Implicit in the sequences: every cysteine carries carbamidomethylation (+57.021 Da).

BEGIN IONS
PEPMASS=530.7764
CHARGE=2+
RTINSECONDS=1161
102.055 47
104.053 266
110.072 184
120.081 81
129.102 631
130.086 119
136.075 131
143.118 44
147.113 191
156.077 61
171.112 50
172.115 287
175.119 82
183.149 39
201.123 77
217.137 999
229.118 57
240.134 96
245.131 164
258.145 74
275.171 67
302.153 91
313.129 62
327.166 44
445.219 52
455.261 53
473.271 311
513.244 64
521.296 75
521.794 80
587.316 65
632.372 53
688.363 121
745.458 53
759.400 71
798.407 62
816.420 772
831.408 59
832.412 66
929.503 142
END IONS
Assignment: MLGATNPTQK
Match probability: 99%
Close rivals: none
Elemental formula: C44H77N13O15S; Calculated mass: 1059.5383 Da; Cleavages seen: 8 of 9; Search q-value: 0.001; From protein: Complement C2 (C2, P06681); Taxon: Homo sapiens; Specificity: one end was not made by the enzyme
Matched peaks: 104.05 = Imm-M, 129.10 = y1-H2O, 130.09 = y1-NH3, 143.12 = int. LG-CO, 147.11 = y1, 171.11 = int. LG, 217.14 = a2, 245.13 = b2, 258.15 = y2-NH3, 275.17 = y2, 302.15 = b3, 327.17 = int. PTQ, 455.26 = y4-H2O, 473.27 = y4, 587.32 = y5, 688.36 = y6, 759.40 = y7, 798.41 = y8-H2O, 816.42 = y8, 929.50 = y9

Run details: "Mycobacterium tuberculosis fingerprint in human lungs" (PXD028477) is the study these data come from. Species in the dataset: Homo sapiens and Mycobacterium tuberculosis H37Rv. Experimental condition: material: exhaled breath condensate; extract: total protein, trypsin digest. Protease for the digest: trypsin. Instrument for these spectra: Q Exactive HF-X.